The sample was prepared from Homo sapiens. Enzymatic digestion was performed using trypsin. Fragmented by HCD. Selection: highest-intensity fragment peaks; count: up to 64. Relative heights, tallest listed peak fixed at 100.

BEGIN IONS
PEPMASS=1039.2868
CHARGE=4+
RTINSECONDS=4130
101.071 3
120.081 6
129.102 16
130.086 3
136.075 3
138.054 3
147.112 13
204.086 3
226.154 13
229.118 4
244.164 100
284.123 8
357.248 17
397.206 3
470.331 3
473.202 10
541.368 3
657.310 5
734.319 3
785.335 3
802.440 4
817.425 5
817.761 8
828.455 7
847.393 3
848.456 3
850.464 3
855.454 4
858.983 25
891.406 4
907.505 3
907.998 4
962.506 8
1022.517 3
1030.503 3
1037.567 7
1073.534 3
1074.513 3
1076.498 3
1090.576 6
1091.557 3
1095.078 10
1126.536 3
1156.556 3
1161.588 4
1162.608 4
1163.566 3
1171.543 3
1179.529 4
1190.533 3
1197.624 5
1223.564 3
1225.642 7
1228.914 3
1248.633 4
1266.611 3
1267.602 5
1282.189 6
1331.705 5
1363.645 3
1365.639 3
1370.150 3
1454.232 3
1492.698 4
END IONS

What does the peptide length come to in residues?
The peptide is 37 residues long.

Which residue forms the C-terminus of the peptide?
That is lysine (K).

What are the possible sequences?
IDVSKREPPPVKQELPPYN[Deamidated]GFGLVEDSAQNC[Carbamidomethyl]FALIPK
Reliability: very strong, 99%

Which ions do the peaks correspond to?
ion	m/z
imm. Q	101.071
imm. F	120.081
y1-H2O	129.102
y1-NH3	130.086
imm. Y	136.075
y1	147.112
y2-H2O	226.154
b2	229.118
y2	244.164
y3	357.248
b4-H2O	397.206
y4	470.331
int PPYN[Deamidated]	473.202
y5	541.368
b14++	802.440
b22+++	817.425
b22+++ iso1	817.761
b7	828.455
y7	848.456
b15-NH3++	850.464
b15++	858.983
b16++	907.505
y8	962.506
b18++	1037.567
y9-NH3	1073.534
y9	1090.576
b19++	1095.078
y10	1161.588
b22++	1225.642
b33+++	1228.914
y11	1248.633
b34+++	1266.611
y23-NH3++	1267.602
b23++	1282.189
b24++	1331.705
y12	1363.645
y13	1492.698

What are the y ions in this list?
y1, y2, y3, y4, y5, y7, y8, y9, y10, y11, y12 and y13.

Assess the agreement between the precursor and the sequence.
Theory gives m/z 1039.2871; the error is then -0.3 ppm.

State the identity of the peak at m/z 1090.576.
The signal at m/z 1090.576 is annotated y9: the last 9 residues (QNCFALIPK), charge 1+.